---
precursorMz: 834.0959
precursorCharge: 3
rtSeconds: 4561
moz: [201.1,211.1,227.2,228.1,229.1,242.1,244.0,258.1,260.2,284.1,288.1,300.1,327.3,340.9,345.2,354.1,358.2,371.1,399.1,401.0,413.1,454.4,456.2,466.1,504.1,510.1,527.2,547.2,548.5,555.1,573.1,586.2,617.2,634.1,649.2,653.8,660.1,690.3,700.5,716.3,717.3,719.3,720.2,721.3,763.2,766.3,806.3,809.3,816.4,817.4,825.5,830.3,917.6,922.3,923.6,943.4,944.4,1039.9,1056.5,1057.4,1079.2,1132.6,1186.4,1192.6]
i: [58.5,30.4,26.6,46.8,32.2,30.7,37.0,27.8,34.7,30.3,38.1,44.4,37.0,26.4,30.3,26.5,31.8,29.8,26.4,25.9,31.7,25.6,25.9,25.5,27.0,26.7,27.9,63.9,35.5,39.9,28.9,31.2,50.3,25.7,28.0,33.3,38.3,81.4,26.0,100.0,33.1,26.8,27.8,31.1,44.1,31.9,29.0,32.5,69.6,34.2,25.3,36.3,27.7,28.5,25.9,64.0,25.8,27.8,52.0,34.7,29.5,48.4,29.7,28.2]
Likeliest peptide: AGDESIVDLSDNDIINIVLEDLK
Reliability: strong, 90%
Modified residues: none
Chemical formula: C107H178N26O42
Monoisotopic mass: 2499.2592 Da
Matched intensity: 26%
Measured neutral mass: 2499.266 Da
Peak assignments: 242.1 y2-H2O, 244.0 b3, 260.2 y2, 504.1 y4, 555.1 b6-H2O, 573.1 b6, 617.2 y5, 716.3 y6, 717.3 y6 13C, 943.4 y8, 944.4 y8 13C, 1056.5 y9, 1057.4 y9 13C, 1186.4 y21²⁺

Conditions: The sample originates from Bacillus subtilis subsp. subtilis NCIB 3610 = ATCC 6051 = DSM 10. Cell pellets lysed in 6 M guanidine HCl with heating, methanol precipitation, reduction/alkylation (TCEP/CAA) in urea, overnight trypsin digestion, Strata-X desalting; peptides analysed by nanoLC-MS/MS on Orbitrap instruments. Sample conditions: strain: NCIB 3610; material: pellicle biofilm cells; time: 28 h. Protease used: trypsin. Fragmentation type: HCD. Low-resolution MS/MS; allow 0.5 m/z on fragment masses.